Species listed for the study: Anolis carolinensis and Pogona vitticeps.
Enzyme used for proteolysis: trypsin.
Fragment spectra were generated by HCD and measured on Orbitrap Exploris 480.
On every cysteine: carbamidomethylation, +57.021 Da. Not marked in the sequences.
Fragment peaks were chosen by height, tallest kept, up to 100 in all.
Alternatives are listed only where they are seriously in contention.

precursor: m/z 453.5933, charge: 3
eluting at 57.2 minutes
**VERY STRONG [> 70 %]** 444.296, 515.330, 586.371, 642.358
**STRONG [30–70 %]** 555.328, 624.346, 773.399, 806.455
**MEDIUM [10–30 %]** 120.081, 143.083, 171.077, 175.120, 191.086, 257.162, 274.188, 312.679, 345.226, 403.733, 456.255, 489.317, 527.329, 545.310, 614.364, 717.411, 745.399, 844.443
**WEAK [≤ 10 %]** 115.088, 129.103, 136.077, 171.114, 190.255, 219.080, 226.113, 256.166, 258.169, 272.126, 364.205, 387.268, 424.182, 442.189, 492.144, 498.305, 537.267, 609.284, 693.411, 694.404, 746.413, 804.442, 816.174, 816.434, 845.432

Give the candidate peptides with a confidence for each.
REIGVSMAAGLVR
Probability: 0.99

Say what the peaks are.
internal-AA-CO 115.088, internal-AA 143.083, internal-IG 171.114, y1 175.120, internal-SM-CO 191.086, internal-SM 219.080, y2-NH3 257.162, y5++ 258.169, y2 274.188, b6-H2O++ 312.679, y3 387.268, y4 444.296, b4 456.255, y5-NH3 498.305, y5 515.330, a5 527.329, b5 555.328, y6 586.371, a6 614.364, b6-H2O 624.346, b6 642.358, y7 717.411, b7 773.399, y8 804.442, b8 844.443

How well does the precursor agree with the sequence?
The calculated m/z comes out at 453.5906, for an error of +5.9 ppm.

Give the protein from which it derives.
Titin (TTN, A0ABM5EUM0, Pogona vitticeps), residues 865 to 877.